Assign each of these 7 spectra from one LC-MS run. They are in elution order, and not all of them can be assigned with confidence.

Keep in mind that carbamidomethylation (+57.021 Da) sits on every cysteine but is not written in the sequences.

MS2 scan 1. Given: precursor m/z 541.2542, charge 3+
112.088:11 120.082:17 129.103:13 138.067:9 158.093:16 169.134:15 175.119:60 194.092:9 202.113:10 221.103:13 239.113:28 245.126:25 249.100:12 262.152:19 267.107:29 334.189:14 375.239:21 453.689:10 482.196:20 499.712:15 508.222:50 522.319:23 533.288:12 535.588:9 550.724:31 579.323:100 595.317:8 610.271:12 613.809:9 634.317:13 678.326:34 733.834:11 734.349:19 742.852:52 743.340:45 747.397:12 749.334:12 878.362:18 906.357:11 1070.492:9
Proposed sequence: HEERQD(-18.01)EHGFISR - tentative or HEERQDE(-18.01)HGFISR - speculative
The doubt is over which residue is modified.
Taxon: Mus musculus
Ions assigned, assuming the first:
112.088: Imm-R-NH3
120.082: Imm-F
158.093: y1-NH3
175.119: y1
239.113: a2
245.126: y2-NH3
249.100: b2-H2O
262.152: y2
267.107: b2
375.239: y3
453.689: b7++
535.588: precursor-NH3+++
550.724: b9++
579.323: y5
613.809: y10++
678.326: y11++
733.834: y12-H2O++
734.349: y12-NH3++
742.852: y12++
906.357: b7
1070.492: y9

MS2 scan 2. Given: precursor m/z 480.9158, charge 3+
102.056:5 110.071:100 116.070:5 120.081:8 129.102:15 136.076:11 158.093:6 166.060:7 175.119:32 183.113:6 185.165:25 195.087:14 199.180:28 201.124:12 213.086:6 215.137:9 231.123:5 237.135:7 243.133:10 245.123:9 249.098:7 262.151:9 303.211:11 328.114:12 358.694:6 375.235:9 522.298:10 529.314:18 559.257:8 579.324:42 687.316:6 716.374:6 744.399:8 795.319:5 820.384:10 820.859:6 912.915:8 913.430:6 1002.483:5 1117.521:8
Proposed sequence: LLPDDE(+14.02)NTPEKR - fair or LLPDD(+14.02)ENTPEKR - speculative
The doubt is over which residue is modified.
Taxon: Mus musculus
Ions assigned, assuming the first:
102.056: Imm-E
158.093: y1-NH3
175.119: y1
199.180: a2
303.211: y2
328.114: internal PDD
529.314: y4
559.257: y9++
744.399: y6
1002.483: y8
1117.521: y9

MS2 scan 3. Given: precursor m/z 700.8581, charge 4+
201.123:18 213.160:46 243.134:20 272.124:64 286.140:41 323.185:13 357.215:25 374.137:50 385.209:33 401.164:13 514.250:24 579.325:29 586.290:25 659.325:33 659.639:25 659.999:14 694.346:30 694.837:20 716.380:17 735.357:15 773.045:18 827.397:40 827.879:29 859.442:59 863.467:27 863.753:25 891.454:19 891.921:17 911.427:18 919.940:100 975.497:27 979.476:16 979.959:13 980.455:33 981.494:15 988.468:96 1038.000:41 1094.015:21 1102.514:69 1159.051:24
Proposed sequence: VLGDVIEVHGKHEERQDE(+14.02)HGFISR - fair or VLGDVIEVHGKHEE(+14.02)RQDEHGFISR - speculative
The doubt is over which residue is modified.
Taxon: Mus musculus
Ions assigned, assuming the first:
201.123: internal IS
213.160: b2
243.134: internal IE
272.124: internal GDV
286.140: internal LGD
323.185: internal HGK
357.215: a4
385.209: b4
579.325: y5
659.325: y16+++
694.346: y11++
716.380: y6
735.357: y18+++
773.045: y19+++
827.397: y13++
859.442: y7
891.454: y14++
911.427: y15-NH3++
919.940: y15++
979.476: y16-H2O++
979.959: y16-NH3++
988.468: y16++
1038.000: y17++
1094.015: y18-NH3++
1102.514: y9

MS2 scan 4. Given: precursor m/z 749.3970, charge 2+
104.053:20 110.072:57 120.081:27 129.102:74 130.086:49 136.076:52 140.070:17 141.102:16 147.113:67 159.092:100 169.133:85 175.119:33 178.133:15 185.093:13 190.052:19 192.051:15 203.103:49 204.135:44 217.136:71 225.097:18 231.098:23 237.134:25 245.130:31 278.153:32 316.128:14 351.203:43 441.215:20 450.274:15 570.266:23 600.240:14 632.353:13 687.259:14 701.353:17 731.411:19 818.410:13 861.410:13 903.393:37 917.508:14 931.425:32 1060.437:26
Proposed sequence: TEWLD(-18.01)GKHVVFGK - speculative
Ions assigned:
110.072: Imm-H
120.081: Imm-F
129.102: y1-H2O
130.086: y1-NH3
147.113: y1
159.092: Imm-W
203.103: a2
204.135: y2
231.098: b2
351.203: y3
450.274: y4

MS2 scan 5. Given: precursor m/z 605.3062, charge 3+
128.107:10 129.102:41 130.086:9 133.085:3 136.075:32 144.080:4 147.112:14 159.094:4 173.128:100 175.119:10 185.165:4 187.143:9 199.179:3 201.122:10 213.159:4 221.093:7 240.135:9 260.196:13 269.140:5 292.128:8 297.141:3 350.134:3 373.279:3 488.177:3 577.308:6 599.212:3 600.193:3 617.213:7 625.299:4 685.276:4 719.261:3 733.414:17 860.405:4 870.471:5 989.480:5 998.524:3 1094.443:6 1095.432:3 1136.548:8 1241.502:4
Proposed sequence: SIYGEKFED(-18.01)ENFILK - speculative or SIYGEKFE(-18.01)DENFILK - speculative or SIYGEKFEDE(-18.01)NFILK - speculative
The doubt is over which residue is modified.
Ions assigned, assuming the first:
129.102: y1-H2O
130.086: y1-NH3
136.075: Imm-Y
147.112: y1
173.128: a2
187.143: y3++
201.122: b2
260.196: y2
350.134: internal YGE
373.279: y3
488.177: internal D(-18.01)ENF
989.480: y8
1136.548: y9

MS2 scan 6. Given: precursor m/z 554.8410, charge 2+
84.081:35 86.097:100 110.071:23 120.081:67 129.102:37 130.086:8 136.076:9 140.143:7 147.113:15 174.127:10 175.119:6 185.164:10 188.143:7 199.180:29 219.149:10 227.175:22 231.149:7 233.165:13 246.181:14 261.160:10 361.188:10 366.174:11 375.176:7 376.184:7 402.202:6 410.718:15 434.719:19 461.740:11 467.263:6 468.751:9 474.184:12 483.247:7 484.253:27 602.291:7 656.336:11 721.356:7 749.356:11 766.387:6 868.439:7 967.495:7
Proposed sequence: ILLLGLD(-18.01)NAGK - speculative
Ions assigned:
84.081: Imm-K-NH3
86.097: Imm-L/I
129.102: y1-H2O
130.086: y1-NH3
147.113: y1
199.180: a2
227.175: b2
656.336: y7

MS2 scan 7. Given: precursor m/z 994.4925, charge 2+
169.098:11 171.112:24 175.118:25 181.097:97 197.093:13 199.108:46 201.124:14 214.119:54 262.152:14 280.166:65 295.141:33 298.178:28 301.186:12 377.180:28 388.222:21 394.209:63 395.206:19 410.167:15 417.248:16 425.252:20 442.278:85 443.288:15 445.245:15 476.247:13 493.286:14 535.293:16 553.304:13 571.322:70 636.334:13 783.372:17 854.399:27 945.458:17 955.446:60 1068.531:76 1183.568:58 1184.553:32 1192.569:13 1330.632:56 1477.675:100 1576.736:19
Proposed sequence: VNPTVFFDITAD(-18.01)DEPLGR - tentative or VNPTVFFDITADD(-18.01)EPLGR - tentative or VNPTVFFDITADDE(-18.01)PLGR - speculative
The doubt is over which residue is modified.
Taxon: Mus musculus
Ions assigned, assuming the first:
171.112: internal LG
175.118: y1
181.097: internal PT-H2O
197.093: b2-NH3
199.108: internal PT
201.124: internal TV
214.119: b2
280.166: internal PTV-H2O
298.178: internal PTV
394.209: b4-H2O
425.252: y4-NH3
442.278: y4
445.245: internal PTVF
493.286: b5-H2O
553.304: y5-H2O
571.322: y5
783.372: y7
854.399: y8
955.446: y9
1068.531: y10
1183.568: y11
1330.632: y12
1477.675: y13
1576.736: y14

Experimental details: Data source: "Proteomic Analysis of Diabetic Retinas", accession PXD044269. Biological source: Mus musculus. Enzyme: trypsin. Mass spectrometer: LTQ Orbitrap Velos. Fragmentation method: HCD.